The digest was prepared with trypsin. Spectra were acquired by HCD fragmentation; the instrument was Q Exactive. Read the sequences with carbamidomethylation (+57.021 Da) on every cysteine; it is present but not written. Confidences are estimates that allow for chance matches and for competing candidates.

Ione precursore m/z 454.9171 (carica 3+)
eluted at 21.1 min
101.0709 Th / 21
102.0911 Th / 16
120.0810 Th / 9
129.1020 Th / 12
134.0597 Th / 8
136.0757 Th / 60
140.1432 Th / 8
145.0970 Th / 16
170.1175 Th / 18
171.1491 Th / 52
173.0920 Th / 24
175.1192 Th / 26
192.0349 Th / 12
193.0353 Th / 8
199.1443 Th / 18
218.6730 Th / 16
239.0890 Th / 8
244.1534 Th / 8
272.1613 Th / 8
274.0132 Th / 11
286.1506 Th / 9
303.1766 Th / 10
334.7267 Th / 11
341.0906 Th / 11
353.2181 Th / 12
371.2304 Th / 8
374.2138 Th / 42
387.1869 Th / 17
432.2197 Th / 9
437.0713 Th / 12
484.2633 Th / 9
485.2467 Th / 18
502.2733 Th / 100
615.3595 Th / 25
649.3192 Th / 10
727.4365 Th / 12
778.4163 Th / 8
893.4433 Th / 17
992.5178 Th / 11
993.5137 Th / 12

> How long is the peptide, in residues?
It has 12 residues.

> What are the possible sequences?
VVTAVDYIQAQR
P(correct): 0.99
Next best: -

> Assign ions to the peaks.
101.0709 = immonium Q | 136.0757 = immonium Y | 145.0970 = int(TA-CO) | 171.1491 = a2 | 173.0920 = int(TA) | 175.1192 = y1 | 199.1443 = b2 | 272.1613 = int(VTA) | 286.1506 = y2-NH3 | 303.1766 = y2 | 353.2181 = b4-H2O | 371.2304 = b4 | 374.2138 = y3 | 387.1869 = int(TAVD) | 484.2633 = y4-H2O | 485.2467 = y4-NH3 | 502.2733 = y4 | 615.3595 = y5 | 778.4163 = y6 | 893.4433 = y7 | 992.5178 = y8 | 993.5137 = y8 iso1

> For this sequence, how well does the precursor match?
The m/z calculates to 454.9174, so the error is -0.6 ppm.